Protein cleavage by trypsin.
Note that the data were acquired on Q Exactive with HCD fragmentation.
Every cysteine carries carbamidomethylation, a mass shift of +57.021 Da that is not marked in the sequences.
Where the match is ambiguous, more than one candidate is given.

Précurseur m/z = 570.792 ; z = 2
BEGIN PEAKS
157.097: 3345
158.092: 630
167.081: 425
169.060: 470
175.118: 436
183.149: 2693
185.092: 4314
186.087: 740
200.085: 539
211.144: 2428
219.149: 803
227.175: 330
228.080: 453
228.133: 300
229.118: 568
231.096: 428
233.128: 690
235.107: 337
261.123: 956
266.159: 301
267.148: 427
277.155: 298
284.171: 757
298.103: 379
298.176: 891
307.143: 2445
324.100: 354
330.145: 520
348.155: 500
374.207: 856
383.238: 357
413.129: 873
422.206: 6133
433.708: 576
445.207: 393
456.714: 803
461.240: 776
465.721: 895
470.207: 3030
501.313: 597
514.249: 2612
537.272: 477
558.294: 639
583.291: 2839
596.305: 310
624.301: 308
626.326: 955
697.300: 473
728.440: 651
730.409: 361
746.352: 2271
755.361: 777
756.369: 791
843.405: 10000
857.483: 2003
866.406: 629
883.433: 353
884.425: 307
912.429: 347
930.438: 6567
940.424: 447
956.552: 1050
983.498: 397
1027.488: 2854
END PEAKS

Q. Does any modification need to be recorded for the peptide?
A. No modification to report.

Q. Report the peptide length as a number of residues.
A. Peptide length = 9 residues.

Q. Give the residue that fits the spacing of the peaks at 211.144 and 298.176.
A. Subtraction gives 87.032, which matches the residue mass of serine (S) (87.032).

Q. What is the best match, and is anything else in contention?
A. LPSPYLYCK (near certain, 99%)

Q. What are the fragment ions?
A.
ion	m/z
y2 +CK	307.143
y3 +Y	470.207
y4 +L	583.291
y5 +Y	746.352
y6 +P	843.405
y6++	422.206
y7 +S	930.438
y7++	465.721
y8 +P	1027.488
y8++	514.249
b2 +LP	211.144
b3 +S	298.176
b5 +PY	558.294
y7-H2O	912.429
y7-H2O++	456.714
a2	183.149
int PS-CO	157.097
int PS-H2O	167.081
int PS	185.092
int PY-CO	233.128
int PY	261.123
int YL	277.155
int YC	324.100
int SPY-H2O	330.145
int SPY	348.155
int PYL	374.207
int PSPY	445.207
int SPYL	461.240
int PYLY	537.272
int PYLYC	697.300

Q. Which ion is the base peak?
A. m/z 843.405 is y6: the last 6 residues (PYLYCK), charge 1+.

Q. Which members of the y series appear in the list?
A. y2, y3, y4, y5, y6, y7 and y8.